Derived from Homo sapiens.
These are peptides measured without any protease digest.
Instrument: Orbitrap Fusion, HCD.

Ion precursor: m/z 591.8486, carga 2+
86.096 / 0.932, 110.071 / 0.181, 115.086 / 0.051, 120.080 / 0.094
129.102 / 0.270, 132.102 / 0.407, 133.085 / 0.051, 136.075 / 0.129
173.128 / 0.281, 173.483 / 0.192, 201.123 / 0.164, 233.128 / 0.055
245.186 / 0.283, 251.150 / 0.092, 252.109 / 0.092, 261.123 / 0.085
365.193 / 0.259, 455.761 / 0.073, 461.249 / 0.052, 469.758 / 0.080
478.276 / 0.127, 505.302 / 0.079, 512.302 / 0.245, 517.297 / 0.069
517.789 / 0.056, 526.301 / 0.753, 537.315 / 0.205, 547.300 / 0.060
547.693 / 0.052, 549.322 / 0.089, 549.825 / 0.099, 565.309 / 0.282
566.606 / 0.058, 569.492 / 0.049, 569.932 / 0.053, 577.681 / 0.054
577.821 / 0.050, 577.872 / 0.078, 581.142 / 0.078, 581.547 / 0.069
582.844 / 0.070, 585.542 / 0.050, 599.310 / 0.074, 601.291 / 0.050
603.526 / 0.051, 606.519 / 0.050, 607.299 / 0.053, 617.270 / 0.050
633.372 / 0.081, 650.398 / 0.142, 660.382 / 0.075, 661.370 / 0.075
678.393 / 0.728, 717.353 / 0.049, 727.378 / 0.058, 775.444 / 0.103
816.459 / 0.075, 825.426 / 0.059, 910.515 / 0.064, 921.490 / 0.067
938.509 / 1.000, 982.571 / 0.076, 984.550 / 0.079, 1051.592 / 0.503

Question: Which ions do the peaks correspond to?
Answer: 132.102 is y1, 245.186 is y2, 505.302 is y4, 982.571 is y8, 201.123 is b2, 565.309 is b5, 678.393 is b6, 775.444 is b7, 938.509 is b8, 469.758 is b8²⁺, 1051.592 is b9, 526.301 is b9²⁺, 547.300 is b5-H2O, 660.382 is b6-H2O, 661.370 is b6-NH3, 921.490 is b8-NH3, 461.249 is b8-NH3²⁺, 517.297 is b9-H2O²⁺, 517.789 is b9-NH3²⁺, 173.128 is a2, 537.315 is a5, 650.398 is a6, 910.515 is a8, 582.844 is precursor-H2O²⁺, 233.128 is internal-PY-CO, 251.150 is internal-HL, 252.109 is internal-NH, 261.123 is internal-PY, 365.193 is internal-LNH, 478.276 is internal-LLNH, 86.096 is imm L/I, 110.071 is imm H, 136.075 is imm Y

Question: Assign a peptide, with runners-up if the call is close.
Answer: SLLNHLPYLI (confidence 0.95); or SNIHLIPYII (confidence 0.05)
More than one sequence is compatible with the scan.

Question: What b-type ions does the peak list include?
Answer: b2, b5, b6, b7, b8 and b9.

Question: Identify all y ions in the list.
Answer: y1, y2, y4 and y8.